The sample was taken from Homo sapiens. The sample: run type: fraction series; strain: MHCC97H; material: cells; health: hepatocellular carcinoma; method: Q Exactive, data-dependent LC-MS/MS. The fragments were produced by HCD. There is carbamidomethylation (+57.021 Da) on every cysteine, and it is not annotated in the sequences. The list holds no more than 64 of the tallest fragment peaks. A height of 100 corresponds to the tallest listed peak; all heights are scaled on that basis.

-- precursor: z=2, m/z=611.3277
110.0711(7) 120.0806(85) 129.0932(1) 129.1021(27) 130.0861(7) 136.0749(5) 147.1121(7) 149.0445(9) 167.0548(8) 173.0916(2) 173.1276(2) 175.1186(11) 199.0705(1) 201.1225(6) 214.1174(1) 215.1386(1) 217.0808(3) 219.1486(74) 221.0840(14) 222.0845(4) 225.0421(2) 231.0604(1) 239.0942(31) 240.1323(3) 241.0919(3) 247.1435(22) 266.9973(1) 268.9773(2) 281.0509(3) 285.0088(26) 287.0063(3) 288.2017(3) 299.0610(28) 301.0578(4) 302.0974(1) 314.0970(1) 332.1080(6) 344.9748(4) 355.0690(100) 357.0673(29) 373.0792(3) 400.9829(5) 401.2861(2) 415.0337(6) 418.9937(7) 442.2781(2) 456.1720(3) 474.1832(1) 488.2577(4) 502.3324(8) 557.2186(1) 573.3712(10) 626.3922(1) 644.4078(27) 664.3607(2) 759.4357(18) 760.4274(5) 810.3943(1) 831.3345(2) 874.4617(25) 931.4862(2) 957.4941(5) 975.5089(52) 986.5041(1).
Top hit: FVTN(+0.98)DAATILR 0.99
Calculated mass: 1220.6401 Da
Cleavages seen: 9 of 10
Precursor neutral mass: 1220.641 Da
Marked peaks: {"120.0806": "immonium F", "173.0916": "internal-AT", "173.1276": "internal-VT-CO", "175.1186": "y1", "199.0705": "internal-TN(+0.98)-H2O", "201.1225": "internal-VT", "215.1386": "internal-TI", "217.0808": "internal-TN(+0.98)", "219.1486": "a2", "231.0604": "internal-N(+0.98)D", "247.1435": "b2", "288.2017": "y2", "302.0974": "internal-N(+0.98)DA", "314.0970": "internal-TN(+0.98)D-H2O", "332.1080": "internal-TN(+0.98)D", "401.2861": "y3", "488.2577": "y9^2", "502.3324": "y4", "573.3712": "y5", "626.3922": "y6-H2O", "644.4078": "y6", "759.4357": "y7", "874.4617": "y8", "957.4941": "y9-H2O", "975.5089": "y9"}